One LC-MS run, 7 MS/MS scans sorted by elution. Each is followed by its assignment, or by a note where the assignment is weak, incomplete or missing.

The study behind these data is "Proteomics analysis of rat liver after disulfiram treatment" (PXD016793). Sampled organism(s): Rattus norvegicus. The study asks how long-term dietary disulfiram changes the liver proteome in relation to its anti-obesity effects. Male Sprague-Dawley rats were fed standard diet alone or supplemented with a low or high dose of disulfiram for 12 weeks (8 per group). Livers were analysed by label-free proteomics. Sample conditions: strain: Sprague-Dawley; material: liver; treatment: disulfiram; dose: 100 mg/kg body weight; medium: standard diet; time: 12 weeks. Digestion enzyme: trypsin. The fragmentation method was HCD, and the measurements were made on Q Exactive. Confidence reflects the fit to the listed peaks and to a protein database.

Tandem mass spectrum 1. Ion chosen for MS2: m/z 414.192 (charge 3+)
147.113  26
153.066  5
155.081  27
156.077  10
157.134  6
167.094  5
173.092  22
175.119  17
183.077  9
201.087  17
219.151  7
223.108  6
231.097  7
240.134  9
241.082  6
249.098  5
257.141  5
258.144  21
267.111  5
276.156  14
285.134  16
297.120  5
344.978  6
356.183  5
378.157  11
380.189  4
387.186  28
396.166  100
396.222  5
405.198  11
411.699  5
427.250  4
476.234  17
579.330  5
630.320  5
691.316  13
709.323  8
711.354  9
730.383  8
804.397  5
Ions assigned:
147.11: y(1)
711.35: y(5)
356.18: y(5)²⁺
201.09: b(2)
411.70: y(6)-H2O²⁺
183.08: b(2)-H2O
173.09: a(2)
Top hit: EAAEEPSH[Carbamidomethyl]WK
P(correct): 0.35
Other contenders: none

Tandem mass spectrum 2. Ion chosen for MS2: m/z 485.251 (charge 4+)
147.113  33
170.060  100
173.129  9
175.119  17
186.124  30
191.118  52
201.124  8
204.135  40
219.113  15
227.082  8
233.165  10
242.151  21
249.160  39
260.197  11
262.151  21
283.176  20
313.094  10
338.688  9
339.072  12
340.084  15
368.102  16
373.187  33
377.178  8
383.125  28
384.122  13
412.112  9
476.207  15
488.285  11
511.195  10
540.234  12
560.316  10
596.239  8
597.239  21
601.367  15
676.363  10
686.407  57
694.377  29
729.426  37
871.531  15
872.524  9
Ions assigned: -
Top hit: unknown

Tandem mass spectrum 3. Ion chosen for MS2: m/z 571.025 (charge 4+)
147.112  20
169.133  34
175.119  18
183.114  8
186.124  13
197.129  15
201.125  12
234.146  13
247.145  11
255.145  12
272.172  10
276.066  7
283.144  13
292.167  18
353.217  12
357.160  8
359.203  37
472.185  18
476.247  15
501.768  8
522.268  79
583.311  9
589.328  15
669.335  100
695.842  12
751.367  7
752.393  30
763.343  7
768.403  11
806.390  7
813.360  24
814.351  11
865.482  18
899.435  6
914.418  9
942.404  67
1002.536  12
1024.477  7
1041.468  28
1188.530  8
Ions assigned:
147.11: y(1)
234.15: y(2)
476.25: y(4)
589.33: y(5)
752.39: y(6)
865.48: y(7)
1002.54: y(8)
501.77: y(8)²⁺
695.84: y(11)²⁺
292.17: b(2)
763.34: b(6)
1024.48: b(16)²⁺
751.37: y(12)-NH3²⁺
357.16: internal-PVC[Carbamidomethyl]
472.19: internal-PVC[Carbamidomethyl]N[Deamidated]
Top hit: YKPVC[Carbamidomethyl]N[Deamidated]QVEC[Carbamidomethyl]HLYLNQSK
P(correct): 0.90
Other contenders: none
Modified residues: carbamidomethylation on C5, deamidation on N6 and carbamidomethylation on C10
Formula: C99H153N27O31S2
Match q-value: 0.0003
Stretches of unproven order: Y1-K2, P3-N6, V8-C10, N15-Q16

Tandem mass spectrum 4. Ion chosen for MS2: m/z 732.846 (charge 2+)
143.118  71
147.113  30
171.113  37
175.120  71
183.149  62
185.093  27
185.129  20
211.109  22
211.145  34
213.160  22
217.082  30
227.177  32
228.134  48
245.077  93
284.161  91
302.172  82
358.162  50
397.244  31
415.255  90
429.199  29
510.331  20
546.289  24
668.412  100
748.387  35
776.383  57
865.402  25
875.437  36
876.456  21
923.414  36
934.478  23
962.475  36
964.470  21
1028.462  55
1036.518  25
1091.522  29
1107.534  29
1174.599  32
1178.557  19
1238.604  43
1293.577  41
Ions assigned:
147.11: y(1)
546.29: y(5)
776.38: y(7)
923.41: y(8)
1107.53: y(10)
245.08: b(2)
358.16: b(3)
429.20: b(4)
217.08: a(2)
Top hit: DEIAIM[Oxidation]ETINN[Deamidated]GK
P(correct): 0.75
Other contenders: DEIAIM[Oxidation]ETIN[Deamidated]NGK (0.15)
The fragments leave the site open.
Source protein: 4-trimethylaminobutyraldehyde dehydrogenase (Aldh9a1, Q9JLJ3)

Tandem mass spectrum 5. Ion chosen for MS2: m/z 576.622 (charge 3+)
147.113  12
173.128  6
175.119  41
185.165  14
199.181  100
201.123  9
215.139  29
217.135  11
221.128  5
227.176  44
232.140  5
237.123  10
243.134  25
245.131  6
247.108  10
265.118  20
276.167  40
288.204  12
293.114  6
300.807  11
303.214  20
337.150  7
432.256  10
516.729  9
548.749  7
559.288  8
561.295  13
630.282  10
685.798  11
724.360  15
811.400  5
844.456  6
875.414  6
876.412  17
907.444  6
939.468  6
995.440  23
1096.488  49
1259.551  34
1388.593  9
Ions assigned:
175.12: y(1)
303.21: y(2)
432.26: y(3)
561.30: y(4)
724.36: y(5)
811.40: y(6)
995.44: y(8)
1096.49: y(9)
548.75: y(9)²⁺
1259.55: y(10)
630.28: y(10)²⁺
1388.59: y(11)
227.18: b(2)
685.80: y(11)-H2O²⁺
199.18: a(2)
215.14: internal-LE-CO
237.12: internal-YT-CO
243.13: internal-LE
247.11: internal-YT-H2O
265.12: internal-YT
293.11: internal-EY
Top hit: LLLEYTD[Dehydrated]SSYEEKR
P(correct): 0.60
Other contenders: LLLEYTDS[Dehydrated]SYEEKR (0.25)
The fragments leave the site open.

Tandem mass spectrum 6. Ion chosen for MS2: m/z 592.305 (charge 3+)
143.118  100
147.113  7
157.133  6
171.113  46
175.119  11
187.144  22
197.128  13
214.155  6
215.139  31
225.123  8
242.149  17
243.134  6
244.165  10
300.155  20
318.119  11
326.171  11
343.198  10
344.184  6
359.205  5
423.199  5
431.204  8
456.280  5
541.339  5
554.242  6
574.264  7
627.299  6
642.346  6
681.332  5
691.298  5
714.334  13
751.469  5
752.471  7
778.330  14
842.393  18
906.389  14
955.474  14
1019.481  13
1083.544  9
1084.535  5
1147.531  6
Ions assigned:
175.12: y(1)
423.20: y(3)
554.24: y(4)
691.30: y(5)
778.33: y(6)
906.39: y(7)
1019.48: y(8)
1147.53: y(9)
574.26: y(9)²⁺
681.33: y(11)²⁺
171.11: b(2)
300.16: b(3)
359.21: y(3)-CH4SO
627.30: y(5)-CH4SO
714.33: y(6)-CH4SO
842.39: y(7)-CH4SO
955.47: y(8)-CH4SO
143.12: a(2)
187.14: internal-LT-CO
197.13: internal-LT-H2O
214.16: internal-LQ-CO
215.14: internal-LT
225.12: internal-IE-H2O
242.15: internal-LQ
243.13: internal-IE
343.20: internal-TLQ
456.28: internal-LTLQ
Top hit: GIELTLQIQSHMTM[Oxidation]R selected as M+1
P(correct): 0.90
Other contenders: GIELTLQIQSHM[Oxidation]TMR selected as M+1 (0.05)
The fragments leave the site open.
Modified residues: oxidation on M14
Formula: C74H128N22O24S2
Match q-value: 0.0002
Source protein: Serine hydroxymethyltransferase (Shmt1, Q6TXG7)
Stretches of unproven order: G1-I2, T5-L6, T13-M14

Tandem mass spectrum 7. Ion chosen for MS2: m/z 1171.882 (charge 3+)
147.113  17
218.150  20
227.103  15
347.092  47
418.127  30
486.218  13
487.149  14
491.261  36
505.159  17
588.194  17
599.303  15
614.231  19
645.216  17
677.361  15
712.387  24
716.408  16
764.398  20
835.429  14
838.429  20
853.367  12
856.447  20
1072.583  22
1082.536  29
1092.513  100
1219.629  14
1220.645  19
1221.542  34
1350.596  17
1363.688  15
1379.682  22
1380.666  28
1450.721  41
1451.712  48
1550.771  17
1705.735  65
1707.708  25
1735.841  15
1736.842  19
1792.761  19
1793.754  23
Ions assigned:
147.11: y(1)
218.15: y(2)
491.26: y(4)
677.36: y(6)
764.40: y(7)
835.43: y(8)
1092.51: y(10)
1350.60: y(12)
1705.74: y(15)
853.37: y(15)²⁺
1792.76: y(16)
486.22: b(5)
599.30: b(6)
712.39: b(7)
856.45: b(9)
1082.54: b(11)
838.43: b(9)-H2O
227.10: internal-PE
614.23: internal-PEEEE
1793.75: y(16) isotope
Top hit: SPSVDLLGSPEPLATQQSPEEEEPC[Carbamidomethyl]ASSVSWAK selected as M+1
P(correct): 0.80
Other contenders: SPSVDLLGSPEPLATQ[Deamidated]QSPEEEEPC[Carbamidomethyl]ASSVSWAK (0.10); SPSVDLLGSPEPLATQQ[Deamidated]SPEEEEPC[Carbamidomethyl]ASSVSWAK (0.10)
Either deamidation, or the instrument picked a heavier isotope.
Source protein: Mitochondrial antiviral-signaling protein (Mavs, Q66HG9)